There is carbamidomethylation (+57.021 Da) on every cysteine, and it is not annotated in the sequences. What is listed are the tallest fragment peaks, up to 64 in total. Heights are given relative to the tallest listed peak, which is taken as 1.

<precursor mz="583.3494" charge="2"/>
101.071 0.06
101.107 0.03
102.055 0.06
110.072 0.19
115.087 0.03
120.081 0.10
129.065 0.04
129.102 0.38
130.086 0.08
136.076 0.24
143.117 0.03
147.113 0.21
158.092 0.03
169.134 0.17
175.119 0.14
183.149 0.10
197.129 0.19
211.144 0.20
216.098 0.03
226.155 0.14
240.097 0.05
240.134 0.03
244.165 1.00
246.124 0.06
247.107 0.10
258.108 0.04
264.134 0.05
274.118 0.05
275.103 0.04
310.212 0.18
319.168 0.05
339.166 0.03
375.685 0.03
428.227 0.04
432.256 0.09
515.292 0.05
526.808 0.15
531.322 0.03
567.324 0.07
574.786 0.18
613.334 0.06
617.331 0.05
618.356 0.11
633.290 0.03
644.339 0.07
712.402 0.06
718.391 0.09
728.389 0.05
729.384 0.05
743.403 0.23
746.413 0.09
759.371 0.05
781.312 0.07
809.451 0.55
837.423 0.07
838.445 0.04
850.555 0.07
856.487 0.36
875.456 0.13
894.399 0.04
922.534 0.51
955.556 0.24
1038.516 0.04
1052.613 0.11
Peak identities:
y2 244.165
b8 922.534
y1-H2O 129.102
y7 856.487
y8 955.556
y6 743.403
y1 147.113
b2 211.144
internal-PV 197.129
b3 310.212
internal-PV-CO 169.134
y9++ 526.808
y2-H2O 226.155
y9 1052.613
a2 183.149
y1-NH3 130.086
y5 644.339
immonium E 102.055
y4 515.292
immonium K 101.107
Putative peptide: IPVIVERDPK
Estimated probability: 99%
Lower-ranked matches: none in contention
Share of listed intensity explained: 56% | Backbone bonds with an ion: 8 of 9 | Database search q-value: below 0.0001 | From protein: Gamma-aminobutyric acid receptor-associated protein-like 2 (DPMN_177804, A0A9D4ECW2) | Order not fixed by the main ion series: R7-D8

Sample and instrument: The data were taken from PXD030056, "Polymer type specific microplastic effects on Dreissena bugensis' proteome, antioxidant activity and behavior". Species sampled: Dreissena rostriformis bugensis. Sample conditions: material: digestive gland. Proteolytic enzyme: trypsin. The instrument in this experiment was Q Exactive HF-X.